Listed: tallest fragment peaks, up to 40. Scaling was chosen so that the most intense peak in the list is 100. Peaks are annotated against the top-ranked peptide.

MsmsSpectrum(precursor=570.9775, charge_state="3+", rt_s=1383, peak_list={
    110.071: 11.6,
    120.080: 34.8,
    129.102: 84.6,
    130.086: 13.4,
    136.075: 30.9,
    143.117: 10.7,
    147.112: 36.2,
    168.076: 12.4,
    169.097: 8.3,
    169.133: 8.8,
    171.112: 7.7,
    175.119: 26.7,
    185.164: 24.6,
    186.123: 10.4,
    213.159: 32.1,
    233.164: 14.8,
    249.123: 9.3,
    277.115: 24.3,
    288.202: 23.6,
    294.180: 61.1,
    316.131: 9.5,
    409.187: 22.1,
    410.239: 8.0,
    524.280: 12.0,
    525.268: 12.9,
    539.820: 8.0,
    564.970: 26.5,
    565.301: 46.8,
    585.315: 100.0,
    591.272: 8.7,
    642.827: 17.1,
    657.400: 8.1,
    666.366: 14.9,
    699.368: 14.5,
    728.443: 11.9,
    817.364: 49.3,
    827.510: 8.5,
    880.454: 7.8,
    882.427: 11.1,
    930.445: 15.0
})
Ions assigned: 175.12 y1, 288.20 y2, 585.32 y10++, 642.83 y11++, 699.37 y12++, 168.08 b2-H2O, 410.24 b4-NH3, 524.28 b5-H2O, 525.27 b5-NH3, 564.97 precursor-H2O+++, 565.30 precursor-NH3+++
Candidate sequences:
1) QGKLDPVIGRDDEIR [0.90]
Modified residues: none | Chemical formula: C72H123N23O25 | Mass error: +2.7 ppm | Order not shown by the fragments: Q1-K3, P6-E13

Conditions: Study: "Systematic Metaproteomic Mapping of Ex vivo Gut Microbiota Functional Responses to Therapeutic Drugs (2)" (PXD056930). Ex vivo fecal microbiota cultured with drugs; proteins trypsin-digested; label-free nanoLC-MS/MS on C18 tip column, 1 h gradient, Orbitrap Exploris 480, DDA top-15 HCD. The sample: organism: human gut metagenome; material: feces (ex vivo cultured gut microbiota). The proteins had been digested by trypsin. Acquisition details: instrument Orbitrap Exploris 480, fragmentation HCD.